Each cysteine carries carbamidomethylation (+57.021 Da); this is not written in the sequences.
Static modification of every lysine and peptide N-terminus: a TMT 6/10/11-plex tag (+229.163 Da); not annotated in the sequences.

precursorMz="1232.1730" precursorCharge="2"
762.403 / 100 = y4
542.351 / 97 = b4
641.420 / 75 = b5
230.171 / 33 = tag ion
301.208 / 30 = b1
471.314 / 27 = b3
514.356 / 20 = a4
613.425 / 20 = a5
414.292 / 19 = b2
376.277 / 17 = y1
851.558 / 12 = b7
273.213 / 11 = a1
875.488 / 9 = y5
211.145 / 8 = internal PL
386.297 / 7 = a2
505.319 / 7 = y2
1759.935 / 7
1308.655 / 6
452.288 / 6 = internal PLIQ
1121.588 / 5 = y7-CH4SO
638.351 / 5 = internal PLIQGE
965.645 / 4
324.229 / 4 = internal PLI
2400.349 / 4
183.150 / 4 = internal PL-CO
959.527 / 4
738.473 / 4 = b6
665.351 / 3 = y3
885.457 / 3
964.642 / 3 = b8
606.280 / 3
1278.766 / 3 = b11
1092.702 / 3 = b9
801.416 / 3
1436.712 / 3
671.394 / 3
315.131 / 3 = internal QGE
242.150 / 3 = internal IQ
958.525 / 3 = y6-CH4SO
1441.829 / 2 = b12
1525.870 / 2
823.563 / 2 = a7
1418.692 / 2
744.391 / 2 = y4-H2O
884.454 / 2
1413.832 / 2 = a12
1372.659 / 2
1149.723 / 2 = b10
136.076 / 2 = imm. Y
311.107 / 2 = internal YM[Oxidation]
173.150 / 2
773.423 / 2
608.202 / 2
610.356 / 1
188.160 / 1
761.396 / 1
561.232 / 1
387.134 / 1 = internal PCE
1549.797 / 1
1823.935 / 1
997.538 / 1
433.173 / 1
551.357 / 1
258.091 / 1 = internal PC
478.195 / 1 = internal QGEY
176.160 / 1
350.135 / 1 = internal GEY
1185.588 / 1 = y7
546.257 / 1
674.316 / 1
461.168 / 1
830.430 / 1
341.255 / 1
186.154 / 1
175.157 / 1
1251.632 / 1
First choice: AIGAVPLIQGEYM[Oxidation]IPCEK - 99%
Modifications: oxidation on M13 | Elemental formula: C105[13C]8H185N23[15N]2O31S2 | Intensity explained: 88% | Protein's organism: Homo sapiens | Order taken from the database: none

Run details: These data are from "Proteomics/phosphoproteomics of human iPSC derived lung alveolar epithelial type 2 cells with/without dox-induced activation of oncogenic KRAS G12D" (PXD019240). In terms of species, the sample is from Homo sapiens. Recorded for this sample: strain: iPSC line with NKX2-1 GFP and SFTPC tdTomato reporters; material: iPSC-derived alveolar epithelial type 2 cells; genotype: doxycycline-inducible KRAS G12D in AAVS1; extract: whole proteome; tmt mix: doxycycline vs vehicle. The digest was prepared with trypsin. The data come from Q Exactive HF-X. These are deconvoluted peaks, so an ion of higher charge, the precursor included, can appear at its 1+ m/z.